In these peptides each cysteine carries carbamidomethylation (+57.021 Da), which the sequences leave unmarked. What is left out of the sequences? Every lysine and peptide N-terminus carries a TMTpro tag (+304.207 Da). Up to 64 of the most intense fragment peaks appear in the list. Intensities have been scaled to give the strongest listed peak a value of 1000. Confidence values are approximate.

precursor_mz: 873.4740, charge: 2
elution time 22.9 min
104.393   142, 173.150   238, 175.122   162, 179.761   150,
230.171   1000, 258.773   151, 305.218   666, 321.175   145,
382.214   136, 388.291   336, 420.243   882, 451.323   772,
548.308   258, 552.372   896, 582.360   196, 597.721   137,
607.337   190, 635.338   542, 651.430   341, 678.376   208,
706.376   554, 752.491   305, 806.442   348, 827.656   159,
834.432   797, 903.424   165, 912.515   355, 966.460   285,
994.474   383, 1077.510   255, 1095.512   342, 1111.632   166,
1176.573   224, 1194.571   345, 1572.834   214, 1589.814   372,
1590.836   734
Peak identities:
305.218 → whole tag
420.243 → b1
451.323 → y1
548.308 → b2
552.372 → y2
607.337 → a3
635.338 → b3
651.430 → y3
678.376 → a4
706.376 → b4
752.491 → y4
806.442 → a5
834.432 → b5
912.515 → y5
994.474 → b6
1077.510 → b7-H2O
1095.512 → b7
1111.632 → y7
1176.573 → b8-H2O
1194.571 → b8
Match: DQSAQCTVTK, probability 99%
Modified residues: only the fixed ones
Monoisotopic mass: 1744.9275 Da
Bonds covered: 9 of 9
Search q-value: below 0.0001
From protein: E3 ubiquitin-protein ligase HUWE1 (Huwe1, Q7TMY8)
Location: 2716-2725
Taxon: Mus musculus
Measured neutral mass: 1744.933 Da
Residues the ladder does not order: none

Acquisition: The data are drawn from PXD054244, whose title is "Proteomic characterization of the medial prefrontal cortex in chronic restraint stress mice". The sample material stems from Mus musculus. The digestion used trypsin. These spectra were measured on Orbitrap Fusion Lumos.